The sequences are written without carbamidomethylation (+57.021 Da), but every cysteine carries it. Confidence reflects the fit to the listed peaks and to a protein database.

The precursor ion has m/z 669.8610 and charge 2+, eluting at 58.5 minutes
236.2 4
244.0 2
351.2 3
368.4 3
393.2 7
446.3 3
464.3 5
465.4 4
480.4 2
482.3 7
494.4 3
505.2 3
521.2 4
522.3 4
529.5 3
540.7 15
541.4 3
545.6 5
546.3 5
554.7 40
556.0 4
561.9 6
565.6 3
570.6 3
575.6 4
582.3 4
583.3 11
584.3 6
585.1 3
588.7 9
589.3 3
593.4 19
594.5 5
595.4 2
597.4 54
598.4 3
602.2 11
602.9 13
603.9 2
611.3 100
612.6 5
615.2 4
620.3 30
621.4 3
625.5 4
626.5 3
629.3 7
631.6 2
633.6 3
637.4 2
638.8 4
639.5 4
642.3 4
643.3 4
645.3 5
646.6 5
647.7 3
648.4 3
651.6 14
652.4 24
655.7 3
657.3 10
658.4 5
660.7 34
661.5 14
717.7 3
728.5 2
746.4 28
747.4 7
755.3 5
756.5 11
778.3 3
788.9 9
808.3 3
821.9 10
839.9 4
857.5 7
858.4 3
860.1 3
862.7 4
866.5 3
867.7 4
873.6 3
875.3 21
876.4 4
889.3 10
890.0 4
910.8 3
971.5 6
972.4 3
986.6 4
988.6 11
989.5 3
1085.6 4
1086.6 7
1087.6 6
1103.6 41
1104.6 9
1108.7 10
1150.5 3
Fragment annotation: 236.2 b2, 368.4 y3, 446.3 b4-H2O, 482.3 y4, 554.7 b9^2, 583.3 y5, 593.4 b5, 594.5 b5 iso1, 611.3 b10^2 or y10-H2O^2, 620.3 y10^2, 660.7 prec-H2O^2, 746.4 y6, 747.4 y6 iso1, 756.5 b6, 875.3 y7, 876.4 y7 iso1, 988.6 y8, 989.5 y8 iso1, 1085.6 y9-H2O, 1086.6 y9-NH3, 1087.6 y9-NH3 iso1, 1103.6 y9, 1104.6 y9 iso1, 1108.7 b9
Likeliest peptide: VK[Label:13C(6)15N(2)]DLEYTNHLV (prob. 99%)
Calculated monoisotopic mass: 1337.7071 Da
Precursor error: +0.3 ppm
Share of listed intensity explained: 49%
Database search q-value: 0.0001
From protein: Aldo/keto reductase family protein (NWMN_1408, A0A0H3K8Q3)
Position in protein: 292-302
Organism: Staphylococcus aureus

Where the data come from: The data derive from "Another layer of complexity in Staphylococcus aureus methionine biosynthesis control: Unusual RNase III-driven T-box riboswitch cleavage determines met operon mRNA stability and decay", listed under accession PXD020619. Species of origin: Staphylococcus aureus subsp. aureus str. Newman. The peptides result from digestion with trypsin. Precursor fragmentation: CID. Fragment tolerance: 0.5 m/z.